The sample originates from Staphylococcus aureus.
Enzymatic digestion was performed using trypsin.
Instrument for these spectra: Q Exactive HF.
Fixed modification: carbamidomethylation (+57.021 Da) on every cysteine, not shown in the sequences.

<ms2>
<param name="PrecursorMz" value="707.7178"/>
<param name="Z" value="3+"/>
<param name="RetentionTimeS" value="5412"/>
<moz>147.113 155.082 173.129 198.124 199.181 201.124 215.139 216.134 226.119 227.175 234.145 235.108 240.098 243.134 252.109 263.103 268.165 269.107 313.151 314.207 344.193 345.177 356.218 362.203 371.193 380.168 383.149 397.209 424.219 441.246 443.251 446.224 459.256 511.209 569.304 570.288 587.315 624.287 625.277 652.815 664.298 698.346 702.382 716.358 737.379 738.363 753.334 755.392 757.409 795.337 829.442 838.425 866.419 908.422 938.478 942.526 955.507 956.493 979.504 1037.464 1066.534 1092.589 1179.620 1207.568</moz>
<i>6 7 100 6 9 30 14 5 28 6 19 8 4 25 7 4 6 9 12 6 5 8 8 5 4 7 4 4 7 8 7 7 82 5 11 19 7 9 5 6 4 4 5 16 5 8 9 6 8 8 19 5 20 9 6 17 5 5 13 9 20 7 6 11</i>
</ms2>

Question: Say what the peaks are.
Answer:
147.113	y1
234.145	y2
362.203	y3
459.256	y4
587.315	y5
716.358	y6
829.442	y7
942.526	y8
201.124	b2
314.207	b3
443.251	b4
938.478	b8
1066.534	b9
1179.620	b10
216.134	y2-H2O
344.193	y3-H2O
345.177	y3-NH3
441.246	y4-H2O
569.304	y5-H2O
570.288	y5-NH3
698.346	y6-H2O
979.504	b17-NH3²⁺
173.129	a2
198.124	internal QP-CO
199.181	internal II-CO
215.139	internal IE-CO
226.119	internal QP
227.175	internal II
243.134	internal IE
252.109	internal HN
269.107	internal MH
313.151	internal PQS
356.218	internal IIE
371.193	internal LEQ
380.168	internal HNQ
383.149	internal MHN
511.209	internal MHNQ

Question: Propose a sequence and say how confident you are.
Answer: SIIEIMHNQILLEQPQSK
Assignment confidence: 0.99

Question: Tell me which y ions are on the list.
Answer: y1, y2, y3, y4, y5, y6, y7 and y8.

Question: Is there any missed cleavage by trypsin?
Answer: No missed cleavages.

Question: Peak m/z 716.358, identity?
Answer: The peak at m/z 716.358 comes from y6, that is, the last 6 residues (EQPQSK), charge 1+.

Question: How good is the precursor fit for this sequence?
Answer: The calculated m/z comes out at 707.7173, for an error of +0.8 ppm.